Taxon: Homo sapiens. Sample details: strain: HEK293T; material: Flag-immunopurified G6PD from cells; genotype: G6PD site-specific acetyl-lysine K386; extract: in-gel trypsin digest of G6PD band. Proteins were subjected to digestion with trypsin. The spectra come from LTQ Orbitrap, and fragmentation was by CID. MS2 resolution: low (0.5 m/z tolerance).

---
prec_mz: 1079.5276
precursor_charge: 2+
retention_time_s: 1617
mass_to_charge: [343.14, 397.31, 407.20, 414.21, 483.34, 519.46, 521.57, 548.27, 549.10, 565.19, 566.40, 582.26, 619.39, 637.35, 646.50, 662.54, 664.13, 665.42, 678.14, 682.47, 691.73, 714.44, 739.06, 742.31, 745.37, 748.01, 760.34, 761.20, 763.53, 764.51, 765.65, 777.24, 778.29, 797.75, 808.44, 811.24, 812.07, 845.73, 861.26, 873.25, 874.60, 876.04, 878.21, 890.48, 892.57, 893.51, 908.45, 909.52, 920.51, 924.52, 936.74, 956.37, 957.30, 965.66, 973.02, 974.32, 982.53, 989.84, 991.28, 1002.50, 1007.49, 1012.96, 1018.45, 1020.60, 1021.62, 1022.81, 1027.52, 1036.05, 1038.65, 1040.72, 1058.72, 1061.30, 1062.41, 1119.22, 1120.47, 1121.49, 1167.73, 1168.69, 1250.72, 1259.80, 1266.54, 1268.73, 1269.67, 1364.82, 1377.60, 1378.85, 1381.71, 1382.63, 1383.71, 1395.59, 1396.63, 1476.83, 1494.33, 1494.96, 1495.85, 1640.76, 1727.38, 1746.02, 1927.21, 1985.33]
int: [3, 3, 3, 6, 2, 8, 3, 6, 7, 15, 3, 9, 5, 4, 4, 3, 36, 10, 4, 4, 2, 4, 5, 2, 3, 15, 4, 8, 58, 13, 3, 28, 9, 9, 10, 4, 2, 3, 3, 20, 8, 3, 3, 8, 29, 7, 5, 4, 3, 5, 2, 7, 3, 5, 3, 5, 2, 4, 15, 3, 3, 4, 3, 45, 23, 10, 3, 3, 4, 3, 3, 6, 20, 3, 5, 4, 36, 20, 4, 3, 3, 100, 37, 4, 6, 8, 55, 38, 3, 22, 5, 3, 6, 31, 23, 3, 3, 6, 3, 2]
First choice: DNIAC[+47.9847]VILTFKEPFGTEGR [0.90]
Elemental formula: C94H148N24O32S | Monoisotopic mass: 2157.0412 Da | Explained intensity: 74% | Backbone bonds with an ion: 11 of 18 | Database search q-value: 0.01 | Protein: Glucose-6-phosphate 1-dehydrogenase (G6PD, P11413) | Protein positions: 228-246 | Measured neutral mass: 2157.041 Da | Order not shown by the fragments: D1-I3, P13-F14, G15-R19
Peaks accounted for:
397.31 b4-NH3
414.21 b4
519.46 y5
548.27 b5-NH3
565.19 b5
664.13 b6
745.37 y7-H2O
748.01 y13^2
760.34 b7-NH3
763.53 y7
764.51 y7 iso1
777.24 b7
778.29 b7 iso1
797.75 y14^2
873.25 y15^2 or b8-NH3
874.60 y8-H2O
890.48 b8
892.57 y8
893.51 y8 iso1
908.45 y16^2
991.28 b9
1002.50 y9-H2O
1020.60 y9
1021.62 y9 iso1
1120.47 b10-H2O
1167.73 y10
1168.69 y10 iso1
1250.72 y11-H2O
1266.54 b11
1268.73 y11
1269.67 y11 iso1
1364.82 y12-NH3
1377.60 b12-H2O
1381.71 y12
1382.63 y12 iso1
1395.59 b12
1396.63 b12 iso1
1476.83 y13-H2O
1494.96 y13
1495.85 y13 iso1